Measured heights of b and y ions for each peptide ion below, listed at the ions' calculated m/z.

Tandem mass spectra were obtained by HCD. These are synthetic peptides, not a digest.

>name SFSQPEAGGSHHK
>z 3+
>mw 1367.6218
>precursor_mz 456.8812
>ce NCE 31
147.113 (2180) "y1"
235.108 (4026) "b2"
283.146 (182) "y5(2+)"
284.172 (1415) "y2"
311.656 (684) "y6(2+)"
322.140 (219) "b3"
347.175 (1244) "y7(2+)"
460.223 (10000) "y9(2+)"
508.263 (487) "y4"
543.236 (240) "b11(2+)"
547.251 (848) "b5"
565.284 (1376) "y5"
567.768 (1987) "y11(2+)"
622.306 (1975) "y6"
693.343 (4333) "y7"
747.331 (102) "b7"
822.385 (987) "y8"
919.438 (5239) "y9"
1134.529 (94) "y11"

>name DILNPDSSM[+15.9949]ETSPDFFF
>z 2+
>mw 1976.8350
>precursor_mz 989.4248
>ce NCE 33
166.086 (1617) "y1"
229.118 (10000) "b2"
313.155 (6025) "y2"
342.202 (3452) "b3"
456.245 (2206) "b4"
460.223 (367) "y3"
672.303 (2610) "y5"
755.357 (555) "b7"
759.335 (281) "y6"
842.389 (361) "b8"
989.424 (385) "b9"
989.425 (385) "y8"
1118.467 (499) "b10"
1306.547 (540) "b12"
1665.695 (205) "b15"

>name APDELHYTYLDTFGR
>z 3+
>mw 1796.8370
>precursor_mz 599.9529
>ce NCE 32
169.097 (3003) "b2"
175.119 (1951) "y1"
232.140 (1021) "y2"
240.632 (280) "y4(2+)"
284.124 (856) "b3"
298.145 (214) "y5(2+)"
332.158 (873) "b6(2+)"
354.687 (180) "y6(2+)"
379.209 (2732) "y3"
413.167 (191) "b4"
413.690 (673) "b7(2+)"
436.219 (285) "y7(2+)"
464.214 (711) "b8(2+)"
480.257 (7114) "y4"
486.743 (36) "y8(2+)"
526.251 (524) "b5"
545.746 (78) "b9(2+)"
595.283 (10000) "y5"
636.804 (2113) "y10(2+)"
663.310 (1154) "b6"
693.346 (1152) "y11(2+)"
708.367 (5811) "y6"
757.867 (471) "y12(2+)"
812.370 (75) "b14(2+)"
815.381 (4106) "y13(2+)"
826.373 (728) "b7"
863.907 (2218) "y14(2+)"
871.431 (3840) "y7"
927.421 (577) "b8"
972.479 (4697) "y8"
1090.484 (373) "b9"
1135.542 (2433) "y9"
1272.601 (795) "y10"
1318.595 (106) "b11"
1419.643 (19) "b12"
1514.727 (48) "y12"

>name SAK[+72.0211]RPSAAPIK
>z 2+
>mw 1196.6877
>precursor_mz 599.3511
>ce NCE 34
147.113 (5562) "y1"
159.076 (411) "b2"
260.197 (555) "y2"
357.250 (3352) "y3"
385.711 (558) "b7(2+)"
421.230 (2319) "b8(2+)"
469.756 (3064) "b9(2+)"
515.294 (892) "b4"
683.409 (885) "y7"
770.416 (1353) "b7"
841.453 (10000) "b8"
1051.589 (2930) "b10"

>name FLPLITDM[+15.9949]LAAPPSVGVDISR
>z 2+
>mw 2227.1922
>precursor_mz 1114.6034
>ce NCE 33
175.119 (3062) "y1"
261.160 (895) "b2"
262.151 (780) "y2"
358.213 (970) "b3"
375.235 (1267) "y3"
471.297 (1186) "b4"
646.352 (754) "y6"
745.420 (408) "y7"
832.452 (743) "y8"
929.505 (646) "y9"
1026.558 (10000) "y10"
1097.595 (2769) "y11"
1168.632 (2649) "y12"
1281.716 (1191) "y13"
1644.826 (858) "y16"

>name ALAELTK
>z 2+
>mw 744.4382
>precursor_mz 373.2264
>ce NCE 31
147.113 (4500) "y1"
185.128 (3799) "b2"
248.160 (1858) "y2"
256.166 (1971) "b3"
281.166 (92) "y5(2+)"
337.708 (320) "y6(2+)"
361.245 (1183) "y3"
385.208 (568) "b4"
490.287 (1854) "y4"
561.324 (10000) "y5"
674.408 (1279) "y6"

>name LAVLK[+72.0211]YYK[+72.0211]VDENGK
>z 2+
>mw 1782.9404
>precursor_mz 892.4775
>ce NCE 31
147.113 (2896) "y1"
185.128 (10000) "b2"
204.134 (6709) "y2"
284.197 (9712) "b3"
318.177 (1932) "y3"
397.281 (1199) "b4"
447.220 (2137) "y4"
512.751 (85) "y8(2+)"
562.247 (5161) "y5"
562.324 (61) "b8(2+)"
594.283 (897) "y9(2+)"
597.397 (1414) "b5"
661.315 (2861) "y6"
669.371 (516) "b10(2+)"
694.341 (1862) "y10(2+)"
750.883 (1191) "y11(2+)"
760.460 (971) "b6"
819.425 (101) "b13(2+)"
861.431 (3176) "y7"
923.524 (540) "b7"
1024.495 (4360) "y8"
1187.558 (5732) "y9"
1387.674 (1043) "y10"
1500.758 (154) "y11"

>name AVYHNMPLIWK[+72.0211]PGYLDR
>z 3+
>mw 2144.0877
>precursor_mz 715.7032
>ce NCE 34
171.113 (775) "b2"
175.119 (2617) "y1"
290.146 (238) "y2"
312.161 (216) "y5(2+)"
360.687 (787) "y6(2+)"
403.230 (402) "y3"
460.745 (234) "y7(2+)"
471.235 (475) "b4"
566.293 (428) "y4"
585.278 (1324) "b5"
623.315 (1156) "y5"
716.318 (1876) "b6"
720.367 (10000) "y6"
871.940 (297) "b14(2+)"
920.484 (746) "y7"
926.455 (1549) "b8"
1039.539 (1240) "b9"
1106.563 (1437) "y8"
1219.647 (198) "y9"
1225.619 (508) "b10"

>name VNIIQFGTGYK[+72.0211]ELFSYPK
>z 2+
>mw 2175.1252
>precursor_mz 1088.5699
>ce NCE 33
147.113 (720) "y1"
214.119 (10000) "b2"
244.166 (2830) "y2"
327.203 (7983) "b3"
407.229 (563) "y3"
440.287 (1984) "b4"
494.261 (790) "y4"
641.329 (1125) "y5"
652.332 (283) "y10(2+)"
754.413 (564) "y6"
883.456 (668) "y7"
1083.572 (706) "y8"
1303.657 (835) "y10"
1404.705 (575) "y11"
1461.726 (1335) "y12"
1608.794 (1537) "y13"
1736.853 (1392) "y14"

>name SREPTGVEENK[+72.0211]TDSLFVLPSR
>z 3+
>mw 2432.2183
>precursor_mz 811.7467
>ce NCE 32
175.119 (10000) "y1"
180.106 (118) "y3(2+)"
262.151 (1219) "y2"
359.204 (6387) "y3"
373.183 (1455) "b3"
470.236 (914) "b4"
472.288 (4634) "y4"
493.233 (119) "b9(2+)"
550.254 (2107) "b10(2+)"
571.356 (4346) "y5"
650.312 (2869) "b11(2+)"
700.836 (470) "b12(2+)"
718.425 (6519) "y6"
727.373 (1581) "b7"
758.350 (976) "b13(2+)"
801.866 (1425) "b14(2+)"
831.509 (518) "y7"
856.416 (2106) "b8"
903.468 (352) "y15(2+)"
918.541 (1479) "y8"
981.476 (64) "b17(2+)"
985.458 (1917) "b9"
1033.568 (1276) "y9"
1038.018 (278) "b18(2+)"
1095.550 (429) "y19(2+)"
1099.501 (440) "b10"
1134.615 (1672) "y10"
1173.600 (212) "y20(2+)"
1299.618 (756) "b11"
1334.731 (92) "y11"
1400.665 (247) "b12"
1448.774 (95) "y12"
1515.692 (70) "b13"
1577.817 (68) "y13"
1602.724 (191) "b14"